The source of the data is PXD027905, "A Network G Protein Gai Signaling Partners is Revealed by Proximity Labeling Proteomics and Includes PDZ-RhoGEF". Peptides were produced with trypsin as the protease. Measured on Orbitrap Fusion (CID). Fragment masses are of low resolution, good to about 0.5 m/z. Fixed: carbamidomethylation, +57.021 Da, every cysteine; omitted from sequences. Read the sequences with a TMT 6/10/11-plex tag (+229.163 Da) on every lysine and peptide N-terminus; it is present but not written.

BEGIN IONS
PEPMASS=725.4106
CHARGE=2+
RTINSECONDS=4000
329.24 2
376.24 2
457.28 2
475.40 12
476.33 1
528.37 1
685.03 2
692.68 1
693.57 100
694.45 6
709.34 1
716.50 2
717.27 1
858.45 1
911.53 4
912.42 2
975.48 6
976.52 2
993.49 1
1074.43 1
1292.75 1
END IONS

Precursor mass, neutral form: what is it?
1448.807 Da, where the mass equals 2 times (m/z − 1.00728).

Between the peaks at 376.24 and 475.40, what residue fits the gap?
Subtraction gives 99.16, which matches the residue mass of valine (V) (99.07).

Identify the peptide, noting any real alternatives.
1) VQAGQM(+15.99)DVK | near certain, 99%

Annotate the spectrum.
329.24: b1, 376.24: y1, 475.40: y2, 476.33: y2 isotope, 528.37: b3